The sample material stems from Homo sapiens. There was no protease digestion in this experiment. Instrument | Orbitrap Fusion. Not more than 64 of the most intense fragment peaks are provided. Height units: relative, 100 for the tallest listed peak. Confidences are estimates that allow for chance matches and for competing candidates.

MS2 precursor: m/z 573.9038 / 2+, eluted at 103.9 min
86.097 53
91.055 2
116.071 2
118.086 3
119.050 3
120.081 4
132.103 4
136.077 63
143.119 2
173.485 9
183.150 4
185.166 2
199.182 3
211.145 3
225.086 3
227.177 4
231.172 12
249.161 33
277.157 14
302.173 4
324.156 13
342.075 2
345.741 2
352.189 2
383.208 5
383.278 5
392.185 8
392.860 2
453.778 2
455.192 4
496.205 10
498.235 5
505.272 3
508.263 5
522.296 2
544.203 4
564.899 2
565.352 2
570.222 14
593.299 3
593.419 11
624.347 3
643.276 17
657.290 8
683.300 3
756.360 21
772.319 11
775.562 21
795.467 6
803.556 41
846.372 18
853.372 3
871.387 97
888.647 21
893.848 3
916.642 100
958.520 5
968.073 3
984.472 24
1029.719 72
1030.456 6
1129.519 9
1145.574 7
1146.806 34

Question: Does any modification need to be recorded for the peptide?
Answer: None.

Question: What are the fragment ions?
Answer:
118.086 y1 +V
231.172 y2 +L
227.177 b2 +LL
383.278 b3 +R
593.419 b5 +PL
345.741 b6^2 +P
803.556 b7 +I
916.642 b8 +L
1029.719 b9 +L
199.182 a2
775.562 a7
888.647 a8
564.899 precursor-18^2
1146.806 precursor
86.097 imm. L/I

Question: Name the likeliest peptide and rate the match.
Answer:
1. LLRPLPILLV [99%]

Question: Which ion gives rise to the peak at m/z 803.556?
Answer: m/z 803.556 = b7; the first 7 residues (LLRPLPI), charge 1+.

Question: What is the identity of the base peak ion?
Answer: The ion at m/z 916.642 is b8, corresponding to the first 8 residues (LLRPLPIL), charge 1+.